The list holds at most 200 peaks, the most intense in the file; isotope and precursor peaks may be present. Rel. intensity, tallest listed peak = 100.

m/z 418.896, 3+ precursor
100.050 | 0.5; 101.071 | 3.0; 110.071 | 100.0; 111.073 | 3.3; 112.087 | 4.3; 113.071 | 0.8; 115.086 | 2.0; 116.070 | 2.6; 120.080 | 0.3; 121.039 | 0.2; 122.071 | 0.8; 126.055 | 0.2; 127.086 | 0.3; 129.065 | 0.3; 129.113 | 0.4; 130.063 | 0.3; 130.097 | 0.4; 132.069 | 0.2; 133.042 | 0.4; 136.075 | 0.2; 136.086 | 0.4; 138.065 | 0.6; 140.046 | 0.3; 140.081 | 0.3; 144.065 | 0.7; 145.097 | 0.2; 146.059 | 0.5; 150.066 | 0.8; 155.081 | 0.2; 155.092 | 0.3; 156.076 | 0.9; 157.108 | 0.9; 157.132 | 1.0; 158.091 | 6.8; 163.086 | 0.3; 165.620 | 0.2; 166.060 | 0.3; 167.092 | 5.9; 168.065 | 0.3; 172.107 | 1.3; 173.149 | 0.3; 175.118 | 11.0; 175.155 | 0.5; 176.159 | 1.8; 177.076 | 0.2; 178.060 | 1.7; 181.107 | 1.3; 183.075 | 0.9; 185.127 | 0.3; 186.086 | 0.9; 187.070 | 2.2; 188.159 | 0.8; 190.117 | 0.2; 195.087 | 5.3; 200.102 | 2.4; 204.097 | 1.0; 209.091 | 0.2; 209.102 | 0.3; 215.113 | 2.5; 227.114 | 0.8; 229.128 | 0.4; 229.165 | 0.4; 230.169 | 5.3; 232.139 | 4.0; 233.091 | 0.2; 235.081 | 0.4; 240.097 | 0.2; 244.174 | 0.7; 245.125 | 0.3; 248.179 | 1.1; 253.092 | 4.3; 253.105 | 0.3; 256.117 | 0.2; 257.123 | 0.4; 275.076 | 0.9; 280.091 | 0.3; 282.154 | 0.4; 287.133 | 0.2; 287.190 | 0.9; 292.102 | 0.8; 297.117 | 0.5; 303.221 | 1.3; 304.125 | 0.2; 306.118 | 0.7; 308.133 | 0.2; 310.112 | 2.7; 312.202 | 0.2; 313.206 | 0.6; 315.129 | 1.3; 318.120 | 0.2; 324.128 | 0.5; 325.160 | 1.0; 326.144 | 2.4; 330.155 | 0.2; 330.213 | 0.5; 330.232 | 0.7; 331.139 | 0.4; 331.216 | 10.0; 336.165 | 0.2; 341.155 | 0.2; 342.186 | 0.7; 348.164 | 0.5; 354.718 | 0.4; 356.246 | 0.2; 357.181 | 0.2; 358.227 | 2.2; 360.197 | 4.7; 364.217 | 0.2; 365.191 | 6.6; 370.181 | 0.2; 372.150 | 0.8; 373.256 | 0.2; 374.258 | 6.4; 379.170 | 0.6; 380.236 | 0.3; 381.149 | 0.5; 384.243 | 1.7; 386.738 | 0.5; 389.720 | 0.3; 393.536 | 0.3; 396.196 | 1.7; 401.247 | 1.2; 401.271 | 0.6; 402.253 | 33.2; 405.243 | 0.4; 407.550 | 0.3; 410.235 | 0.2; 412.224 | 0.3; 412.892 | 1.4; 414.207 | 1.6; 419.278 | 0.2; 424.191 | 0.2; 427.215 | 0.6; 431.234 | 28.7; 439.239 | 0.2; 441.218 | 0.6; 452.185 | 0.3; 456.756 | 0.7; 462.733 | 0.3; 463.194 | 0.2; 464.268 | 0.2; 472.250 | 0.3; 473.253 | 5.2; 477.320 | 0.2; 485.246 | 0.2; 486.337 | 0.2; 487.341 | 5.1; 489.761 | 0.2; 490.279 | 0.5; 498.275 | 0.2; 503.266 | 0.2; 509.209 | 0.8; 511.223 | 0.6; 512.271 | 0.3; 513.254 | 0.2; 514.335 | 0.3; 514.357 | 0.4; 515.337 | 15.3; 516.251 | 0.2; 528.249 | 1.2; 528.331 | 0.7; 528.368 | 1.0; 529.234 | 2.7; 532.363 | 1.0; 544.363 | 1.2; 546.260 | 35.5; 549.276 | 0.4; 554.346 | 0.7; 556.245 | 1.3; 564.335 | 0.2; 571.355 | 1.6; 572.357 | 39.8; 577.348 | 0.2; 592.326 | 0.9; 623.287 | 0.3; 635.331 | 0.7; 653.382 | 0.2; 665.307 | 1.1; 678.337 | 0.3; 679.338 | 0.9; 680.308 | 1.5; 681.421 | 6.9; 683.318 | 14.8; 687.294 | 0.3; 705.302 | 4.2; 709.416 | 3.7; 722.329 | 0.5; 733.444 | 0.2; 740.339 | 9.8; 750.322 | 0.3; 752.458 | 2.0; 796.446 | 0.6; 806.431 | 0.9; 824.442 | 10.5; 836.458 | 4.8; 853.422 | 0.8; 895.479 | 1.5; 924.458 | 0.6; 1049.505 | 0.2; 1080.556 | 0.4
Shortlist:
#1 [TMT6plex]-TAIGHDAQGR	99%
Modifications: a TMT 6/10/11-plex tag on the N-terminus; Monoisotopic mass: 1253.6679 Da; Intensity explained: 82%; Backbone bonds with an ion: 9 of 9; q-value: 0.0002; Measured neutral mass: 1253.666 Da; Stretches of unproven order: none
Ions assigned:
  101.071 imm(Q)
  110.071 imm(H)
  111.073 imm(H) isotope
  112.087 imm(R-NH3)
  129.113 imm(R)
  157.108 y1-H2O
  157.132 int(AI-CO)
  158.091 y1-NH3
  167.092 int(GH-CO)
  172.107 int(AQ-CO)
  175.118 y1
  185.127 int(AI)
  186.086 int(QG)
  187.070 int(DA)
  195.087 int(GH)
  200.102 int(AQ)
  215.113 y2-NH3
  230.169 cleaved tag
  232.139 y2
  253.092 int(HD)
  257.123 int(AQG)
  303.221 a1
  310.112 int(GHD)
  315.129 int(DAQ)
  324.128 int(HDA)
  331.216 b1
  342.186 y3-H2O
  360.197 y3
  372.150 int(DAQG)
  374.258 a2
  381.149 int(GHDA)
  384.243 b2-H2O
  402.253 b2
  412.892 parent-H2O³⁺
  414.207 y4-NH3
  427.215 y8²⁺
  431.234 y4
  439.239 b7-H2O²⁺
  452.185 int(HDAQ)
  462.733 y9²⁺
  487.341 a3
  503.266 b8-H2O²⁺
  512.271 b8²⁺
  515.337 b3
  528.249 y5-H2O
  529.234 y5-NH3
  544.363 a4
  546.260 y5
  554.346 b4-H2O
  572.357 b4
  665.307 y6-H2O
  681.421 a5
  683.318 y6
  709.416 b5
  722.329 y7-H2O
  740.339 y7
  796.446 a6
  806.431 b6-H2O
  824.442 b6
  853.422 y8
  895.479 b7
  924.458 y9
  1080.556 b9

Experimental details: The sample was prepared from Nematostella vectensis. The protein sample was treated with trypsin for digestion. Analysis was carried out on Q Exactive.